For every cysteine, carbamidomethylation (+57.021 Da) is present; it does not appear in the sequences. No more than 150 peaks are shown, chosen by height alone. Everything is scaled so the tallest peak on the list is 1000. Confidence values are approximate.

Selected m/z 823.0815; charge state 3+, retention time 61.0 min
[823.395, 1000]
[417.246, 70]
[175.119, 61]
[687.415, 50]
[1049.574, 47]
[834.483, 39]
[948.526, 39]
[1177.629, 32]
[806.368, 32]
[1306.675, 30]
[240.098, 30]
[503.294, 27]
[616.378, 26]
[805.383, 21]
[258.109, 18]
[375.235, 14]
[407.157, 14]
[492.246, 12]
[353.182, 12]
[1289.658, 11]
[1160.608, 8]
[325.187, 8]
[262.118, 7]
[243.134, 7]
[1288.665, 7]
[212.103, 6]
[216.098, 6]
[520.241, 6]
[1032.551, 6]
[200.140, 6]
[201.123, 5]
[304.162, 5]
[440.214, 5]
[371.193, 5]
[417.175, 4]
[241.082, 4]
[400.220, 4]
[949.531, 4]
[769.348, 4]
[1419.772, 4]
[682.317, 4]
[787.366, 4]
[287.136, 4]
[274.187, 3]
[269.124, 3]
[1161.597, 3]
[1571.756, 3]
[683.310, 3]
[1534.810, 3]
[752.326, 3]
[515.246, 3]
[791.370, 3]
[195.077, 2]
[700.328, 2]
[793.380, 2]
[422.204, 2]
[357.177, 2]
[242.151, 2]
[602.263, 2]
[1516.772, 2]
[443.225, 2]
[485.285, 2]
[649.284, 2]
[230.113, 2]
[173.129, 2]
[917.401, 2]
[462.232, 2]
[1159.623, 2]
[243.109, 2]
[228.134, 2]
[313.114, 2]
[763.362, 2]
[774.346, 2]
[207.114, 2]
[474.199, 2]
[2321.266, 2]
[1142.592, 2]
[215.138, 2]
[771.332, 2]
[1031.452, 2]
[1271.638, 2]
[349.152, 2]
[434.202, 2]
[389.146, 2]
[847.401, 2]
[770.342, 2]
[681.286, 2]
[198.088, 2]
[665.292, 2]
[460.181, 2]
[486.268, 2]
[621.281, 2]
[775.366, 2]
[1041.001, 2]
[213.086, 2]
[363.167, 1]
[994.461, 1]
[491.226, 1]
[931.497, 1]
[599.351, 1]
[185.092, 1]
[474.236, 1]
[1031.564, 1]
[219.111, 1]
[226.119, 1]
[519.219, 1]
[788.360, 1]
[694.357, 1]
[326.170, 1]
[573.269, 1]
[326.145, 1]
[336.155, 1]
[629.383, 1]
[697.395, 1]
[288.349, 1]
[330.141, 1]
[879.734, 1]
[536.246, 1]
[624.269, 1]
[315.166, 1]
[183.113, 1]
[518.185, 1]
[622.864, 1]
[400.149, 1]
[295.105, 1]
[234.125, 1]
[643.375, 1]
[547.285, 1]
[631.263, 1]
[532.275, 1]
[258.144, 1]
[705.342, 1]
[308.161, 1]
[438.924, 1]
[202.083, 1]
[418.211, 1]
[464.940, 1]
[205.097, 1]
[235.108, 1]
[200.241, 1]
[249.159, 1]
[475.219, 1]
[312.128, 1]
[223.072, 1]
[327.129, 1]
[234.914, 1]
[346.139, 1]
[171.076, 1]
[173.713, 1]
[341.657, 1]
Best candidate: EQLSNQSFNIEQTNFAIQTVR
How sure: high, 99%
Mods: none
Formula: C106H167N31O37
Bond coverage: 16 of 20
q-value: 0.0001
Protein match: Charged multivesicular body protein 5 (A0A3Q0KC76)
Residues: 80-100
Fragment annotation: 173.129 -> internal LS-CO, 175.119 -> y1, 183.113 -> internal LS-H2O, 198.088 -> internal QS-H2O, 200.140 -> internal NI-CO, 201.123 -> internal LS, 202.083 -> internal SN, 207.114 -> internal SF-CO, 215.138 -> internal IE-CO, 216.098 -> internal QS, 219.111 -> internal FA, 228.134 -> internal NI, 230.113 -> a2, 234.125 -> internal FN-CO, 235.108 -> internal SF, 240.098 -> b2-H2O, 241.082 -> b2-NH3, 242.151 -> internal QL, 243.109 -> internal NQ, 243.134 -> internal IE, 258.109 -> b2, 262.118 -> internal FN, 274.187 -> y2, 312.128 -> internal SNQ-H2O, 315.166 -> internal LSN, 330.141 -> internal SNQ, 349.152 -> internal SFN, 353.182 -> b3-H2O, 357.177 -> internal NIE, 363.167 -> internal QSF, 371.193 -> b3, 375.235 -> y3, 417.175 -> internal SNQS, 434.202 -> internal TNFA, 440.214 -> b4-H2O, 443.225 -> internal QLSN, 462.232 -> internal SFNI, 485.285 -> y4-H2O, 486.268 -> y4-NH3, 491.226 -> internal QTNF, 503.294 -> y4, 599.351 -> y5-NH3, 616.378 -> y5, 682.317 -> b6-H2O, 687.415 -> y6, 700.328 -> b6, 769.348 -> b7-H2O, 787.366 -> b7, 834.483 -> y7, 917.401 -> b8-NH3, 931.497 -> y8-NH3, 948.526 -> y8, 949.531 -> y8 isotope, 1031.452 -> b9-NH3, 1031.564 -> y9-H2O, 1032.551 -> y9-NH3, 1049.574 -> y9, 1159.623 -> y10-H2O, 1160.608 -> y10-NH3, 1177.629 -> y10, 1288.665 -> y11-H2O, 1289.658 -> y11-NH3, 1306.675 -> y11, 1419.772 -> y12, 1516.772 -> y13-NH3

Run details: The material is from Schistosoma mansoni. Sample conditions: material: esophageal fragment; time: adult, 45 days after mouse infection. The peptides result from digestion with trypsin.